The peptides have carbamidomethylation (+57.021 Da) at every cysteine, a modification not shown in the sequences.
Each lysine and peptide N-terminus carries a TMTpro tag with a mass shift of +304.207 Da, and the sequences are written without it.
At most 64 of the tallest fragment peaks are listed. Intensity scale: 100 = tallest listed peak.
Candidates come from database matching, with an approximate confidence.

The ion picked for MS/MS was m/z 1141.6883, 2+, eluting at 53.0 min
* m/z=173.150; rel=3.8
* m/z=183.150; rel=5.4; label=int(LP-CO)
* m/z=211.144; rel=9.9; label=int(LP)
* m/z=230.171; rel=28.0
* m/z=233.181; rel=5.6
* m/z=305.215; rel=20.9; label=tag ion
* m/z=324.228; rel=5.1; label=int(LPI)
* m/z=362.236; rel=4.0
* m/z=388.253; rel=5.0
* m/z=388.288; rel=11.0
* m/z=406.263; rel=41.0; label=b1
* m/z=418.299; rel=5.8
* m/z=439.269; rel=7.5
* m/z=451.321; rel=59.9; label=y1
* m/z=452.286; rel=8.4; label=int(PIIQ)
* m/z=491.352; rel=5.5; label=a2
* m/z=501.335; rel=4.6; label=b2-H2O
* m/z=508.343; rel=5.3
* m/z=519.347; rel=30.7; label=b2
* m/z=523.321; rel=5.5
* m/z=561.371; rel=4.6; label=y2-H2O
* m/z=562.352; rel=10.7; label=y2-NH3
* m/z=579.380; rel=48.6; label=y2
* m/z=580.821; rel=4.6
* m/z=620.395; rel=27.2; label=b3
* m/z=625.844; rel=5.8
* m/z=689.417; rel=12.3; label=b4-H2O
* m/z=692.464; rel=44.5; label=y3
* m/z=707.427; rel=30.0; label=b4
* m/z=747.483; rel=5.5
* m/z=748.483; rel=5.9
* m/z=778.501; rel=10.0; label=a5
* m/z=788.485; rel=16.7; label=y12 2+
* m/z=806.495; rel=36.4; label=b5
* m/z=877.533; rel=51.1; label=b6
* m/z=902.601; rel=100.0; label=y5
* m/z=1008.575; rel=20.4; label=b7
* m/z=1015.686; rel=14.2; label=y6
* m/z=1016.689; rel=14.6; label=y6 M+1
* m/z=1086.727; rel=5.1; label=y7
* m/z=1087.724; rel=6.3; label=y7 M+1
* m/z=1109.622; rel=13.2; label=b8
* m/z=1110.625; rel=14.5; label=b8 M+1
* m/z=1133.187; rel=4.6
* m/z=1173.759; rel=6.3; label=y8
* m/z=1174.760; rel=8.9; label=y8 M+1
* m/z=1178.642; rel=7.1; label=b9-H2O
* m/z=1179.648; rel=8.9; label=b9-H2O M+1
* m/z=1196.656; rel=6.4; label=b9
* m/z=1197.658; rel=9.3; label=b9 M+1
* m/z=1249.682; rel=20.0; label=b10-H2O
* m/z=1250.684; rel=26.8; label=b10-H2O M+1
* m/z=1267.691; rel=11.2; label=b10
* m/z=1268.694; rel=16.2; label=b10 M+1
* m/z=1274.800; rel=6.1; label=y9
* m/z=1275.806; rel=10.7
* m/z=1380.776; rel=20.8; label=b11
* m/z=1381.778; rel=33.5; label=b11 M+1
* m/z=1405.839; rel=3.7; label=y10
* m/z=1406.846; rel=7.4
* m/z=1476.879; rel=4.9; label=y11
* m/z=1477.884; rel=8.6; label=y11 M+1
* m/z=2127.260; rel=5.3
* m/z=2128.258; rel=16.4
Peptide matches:
* TITSVAMTSALPIIQK [0.99]
Modified residues: only the fixed ones
Precursor error: +1.9 ppm
Share of listed intensity explained: 85%
Backbone bonds with an ion: 14 of 15
Protein match: Perilipin-2 (PLIN2, Q99541)
Precursor neutral mass: 2281.362 Da
Residues the ladder does not order: P12-I13

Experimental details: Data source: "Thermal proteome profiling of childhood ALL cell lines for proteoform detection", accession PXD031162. organism=Homo sapiens. Thermal proteome profiling of 20 childhood B cell precursor acute lymphoblastic leukemia cell lines was used to detect functional proteoform groups from peptide melting curves and to link proteoform thermal stability to drug sensitivity. Each TMTpro 16-plex set combines eight heating temperatures (41–63 °C) of two cell lines and was deeply fractionated by HiRIEF before LC-MS/MS. Recorded for this sample: material: cells; health: childhood B cell precursor acute lymphoblastic leukemia; extract: soluble protein after heat treatment; fraction: 56. Proteolytic enzyme: trypsin. The instrument was Q Exactive HF, and the fragmentation method was HCD.